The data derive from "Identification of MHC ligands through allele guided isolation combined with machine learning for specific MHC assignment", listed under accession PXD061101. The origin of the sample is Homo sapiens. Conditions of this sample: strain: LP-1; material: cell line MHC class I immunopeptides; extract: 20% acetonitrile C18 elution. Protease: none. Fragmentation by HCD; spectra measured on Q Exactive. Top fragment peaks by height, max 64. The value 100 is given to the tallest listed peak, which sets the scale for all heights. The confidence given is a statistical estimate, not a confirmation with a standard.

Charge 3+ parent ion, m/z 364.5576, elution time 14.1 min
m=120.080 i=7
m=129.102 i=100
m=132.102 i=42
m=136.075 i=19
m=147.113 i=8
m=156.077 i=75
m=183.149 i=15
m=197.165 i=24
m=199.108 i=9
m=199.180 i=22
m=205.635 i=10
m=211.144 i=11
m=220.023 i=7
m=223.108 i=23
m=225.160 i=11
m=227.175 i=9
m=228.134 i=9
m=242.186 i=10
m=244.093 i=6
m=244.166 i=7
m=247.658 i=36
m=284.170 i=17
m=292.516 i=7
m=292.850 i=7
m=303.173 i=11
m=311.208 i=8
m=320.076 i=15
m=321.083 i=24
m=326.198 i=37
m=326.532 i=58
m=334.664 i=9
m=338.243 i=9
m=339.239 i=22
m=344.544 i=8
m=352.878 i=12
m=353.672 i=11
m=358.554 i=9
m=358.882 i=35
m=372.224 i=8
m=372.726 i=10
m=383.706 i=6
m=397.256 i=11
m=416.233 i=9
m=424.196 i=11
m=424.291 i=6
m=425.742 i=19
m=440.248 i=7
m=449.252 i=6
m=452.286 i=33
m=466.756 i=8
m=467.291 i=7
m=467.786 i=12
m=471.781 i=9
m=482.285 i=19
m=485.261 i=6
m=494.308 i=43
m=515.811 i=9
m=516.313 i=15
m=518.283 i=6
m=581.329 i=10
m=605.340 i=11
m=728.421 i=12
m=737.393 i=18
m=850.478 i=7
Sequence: KILNEPLKH
Reliability: 99%
Modifications: none
Elemental formula: C50H86N14O13
Calculated monoisotopic mass: 1090.6499 Da
Precursor mass error: +1.0 ppm
Intensity explained: 38%
Bonds covered: 7 of 8
Protein match: Small ribosomal subunit protein uS2m (MRPS2, Q9Y399)
Organism: Homo sapiens
Peaks accounted for: y1 156.077, b2-17 225.160, b2 242.186, y4^2 247.658, y2 284.170, y5-18^2 303.173, b3-17 338.243, int PLK 339.239, precursor-18^3 358.554, precursor-17^3 358.882, y3 397.256, y7^2 425.742, b4-17 452.286, y8^2 482.285, y4 494.308, b5-17 581.329, y5-18 605.340, y6 737.393, y7 850.478